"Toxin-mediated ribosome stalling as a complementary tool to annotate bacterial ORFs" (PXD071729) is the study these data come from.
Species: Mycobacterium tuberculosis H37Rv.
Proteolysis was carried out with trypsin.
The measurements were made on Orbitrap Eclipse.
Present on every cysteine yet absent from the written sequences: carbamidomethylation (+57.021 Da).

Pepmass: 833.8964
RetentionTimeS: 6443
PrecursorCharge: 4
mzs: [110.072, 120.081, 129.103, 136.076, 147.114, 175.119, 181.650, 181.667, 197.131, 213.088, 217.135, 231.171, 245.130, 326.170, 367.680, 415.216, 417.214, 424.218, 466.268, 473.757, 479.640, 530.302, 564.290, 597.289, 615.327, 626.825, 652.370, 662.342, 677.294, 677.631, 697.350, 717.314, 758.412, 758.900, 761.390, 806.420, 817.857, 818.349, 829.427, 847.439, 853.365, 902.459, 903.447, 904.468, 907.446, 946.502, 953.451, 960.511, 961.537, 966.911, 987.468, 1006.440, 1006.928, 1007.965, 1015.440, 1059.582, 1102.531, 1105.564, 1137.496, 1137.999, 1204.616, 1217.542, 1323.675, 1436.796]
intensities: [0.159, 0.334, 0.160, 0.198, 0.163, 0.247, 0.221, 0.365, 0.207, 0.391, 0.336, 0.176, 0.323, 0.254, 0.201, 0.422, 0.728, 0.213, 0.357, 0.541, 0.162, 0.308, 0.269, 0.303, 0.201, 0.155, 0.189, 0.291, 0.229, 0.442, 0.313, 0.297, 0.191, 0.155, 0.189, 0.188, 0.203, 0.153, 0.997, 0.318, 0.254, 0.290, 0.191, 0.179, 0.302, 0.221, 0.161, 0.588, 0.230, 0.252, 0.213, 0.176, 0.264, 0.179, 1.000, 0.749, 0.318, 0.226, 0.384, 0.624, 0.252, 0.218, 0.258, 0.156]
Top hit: VPDGIDVHLLPFPDLADDDADDSAPHETAFK
Probability correct: 0.90
Elemental formula: C148H218N36O52
Explained intensity: 58%
Bonds covered: 13 of 30
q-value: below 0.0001
From protein: Triple specificity protein phosphatase PtpB (ptpB, I6WXK4)
Species: Mycobacterium tuberculosis
Measured neutral mass: 3331.556 Da
Order not fixed by the main ion series: V1-P2, D3-D6, V7-H8, P11-F12, L15-A20, D22-A24, P25-E27, T28-F30
Matched peaks: 110.072 -> imm. H; 120.081 -> imm. F; 129.103 -> y1-18; 147.114 -> y1; 197.131 -> b2; 213.088 -> internal-PD; 217.135 -> internal-PF-28; 245.130 -> internal-PF; 326.170 -> internal-PDL; 415.216 -> y7^2+; 417.214 -> b8^2+; 466.268 -> y4; 473.757 -> b9^2+; 530.302 -> b10^2+; 597.289 -> b6; 652.370 -> b12^2+; 677.294 -> y19^3+; 677.631 -> y19^3+ M+1; 758.412 -> b14^2+; 829.427 -> y7; 946.502 -> b9; 966.911 -> y18^2+; 1006.440 -> y19-18^2+; 1006.928 -> y19-17^2+; 1015.440 -> y19^2+; 1059.582 -> b10; 1102.531 -> y10; 1137.496 -> y21^2+; 1137.999 -> y21^2+ M+1; 1217.542 -> y11